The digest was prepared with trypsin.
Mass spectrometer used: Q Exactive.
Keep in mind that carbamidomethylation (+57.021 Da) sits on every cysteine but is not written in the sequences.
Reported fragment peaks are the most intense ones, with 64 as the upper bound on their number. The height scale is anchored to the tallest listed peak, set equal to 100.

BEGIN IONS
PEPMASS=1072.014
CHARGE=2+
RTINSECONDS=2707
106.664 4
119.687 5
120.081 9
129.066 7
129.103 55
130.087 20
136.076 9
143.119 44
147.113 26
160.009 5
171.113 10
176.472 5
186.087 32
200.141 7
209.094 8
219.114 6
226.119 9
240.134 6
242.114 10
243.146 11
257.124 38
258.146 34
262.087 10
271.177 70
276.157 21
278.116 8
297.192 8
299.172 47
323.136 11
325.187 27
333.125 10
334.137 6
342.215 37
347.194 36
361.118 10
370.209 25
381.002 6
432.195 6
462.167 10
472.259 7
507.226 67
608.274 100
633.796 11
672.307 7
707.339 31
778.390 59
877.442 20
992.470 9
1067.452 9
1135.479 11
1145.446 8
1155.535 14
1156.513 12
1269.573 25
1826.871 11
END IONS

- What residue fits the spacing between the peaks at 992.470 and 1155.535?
  Measured gap 163.065 versus residue mass 163.063: a match to tyrosine (Y).

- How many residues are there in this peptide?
  Number of residues: 20.

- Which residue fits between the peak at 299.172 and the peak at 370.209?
  The gap is 71.037, which matches alanine (A), residue mass 71.037.

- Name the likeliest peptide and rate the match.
  AGGIAFDNKNYDVAVTCAEK
Confidence in the match: 99%

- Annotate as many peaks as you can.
  147.11: y1; 276.16: y2; 347.19: y3; 507.23: y4; 608.27: y5; 707.34: y6; 778.39: y7; 877.44: y8; 992.47: y9; 1155.54: y10; 1269.57: y11; 129.07: b2; 186.09: b3; 299.17: b4; 370.21: b5; 633.80: b12²⁺; 129.10: y1-H2O; 130.09: y1-NH3; 258.15: y2-H2O; 1826.87: y16-H2O; 271.18: a4; 342.22: a5; 143.12: GI-CO internal; 171.11: GI internal; 219.11: AF internal; 243.15: NK internal; 262.09: TC internal; 278.12: NY internal; 333.13: TCA internal; 361.12: CAE internal; 432.20: AVTC internal; 462.17: TCAE internal; 120.08: F immonium; 136.08: Y immonium